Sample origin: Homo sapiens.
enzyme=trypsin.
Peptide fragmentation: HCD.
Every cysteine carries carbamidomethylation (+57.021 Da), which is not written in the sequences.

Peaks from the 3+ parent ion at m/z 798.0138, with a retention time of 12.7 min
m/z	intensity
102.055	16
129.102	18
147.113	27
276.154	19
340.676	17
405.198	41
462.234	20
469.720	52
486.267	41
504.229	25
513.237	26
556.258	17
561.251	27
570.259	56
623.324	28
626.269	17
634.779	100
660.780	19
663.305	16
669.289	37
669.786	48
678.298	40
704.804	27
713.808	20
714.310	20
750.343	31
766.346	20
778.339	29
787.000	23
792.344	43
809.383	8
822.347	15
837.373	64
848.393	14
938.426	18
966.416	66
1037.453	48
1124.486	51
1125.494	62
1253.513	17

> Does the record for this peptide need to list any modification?
No, nothing to report.

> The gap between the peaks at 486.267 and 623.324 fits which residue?
Taking the difference yields 137.057, in agreement with histidine (H), residue mass 137.059.

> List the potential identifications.
TRLDHGEESNESAESSSNWEK
How sure: 99%

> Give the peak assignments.
102.055 = imm. E, 129.102 = y1-H2O, 147.113 = y1, 276.154 = y2, 340.676 = b6²⁺, 405.198 = b7²⁺, 462.234 = y3, 469.720 = b8²⁺, 486.267 = b4, 504.229 = b9-H2O²⁺, 513.237 = b9²⁺, 561.251 = b10-H2O²⁺, 570.259 = b10²⁺, 623.324 = b5, 626.269 = b11-NH3²⁺, 634.779 = b11²⁺, 663.305 = y5, 669.289 = b12-H2O²⁺, 669.786 = b12-NH3²⁺, 678.298 = b12²⁺, 704.804 = b13-H2O²⁺, 713.808 = b13²⁺, 714.310 = b13²⁺ 13C, 750.343 = y6, 778.339 = b14²⁺, 792.344 = p-NH3³⁺, 809.383 = b7, 837.373 = y7, 938.426 = b8, 966.416 = y8, 1037.453 = y9, 1124.486 = y10, 1125.494 = y10 13C, 1253.513 = y11

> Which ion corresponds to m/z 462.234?
The peak at m/z 462.234 is the ion y3, which here means the last 3 residues (WEK), charge 1+.

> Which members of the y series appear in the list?
y1, y2, y3, y5, y6, y7, y8, y9, y10 and y11.

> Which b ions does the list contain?
b4, b5, b6, b7, b8, b9, b10, b11, b12, b13 and b14.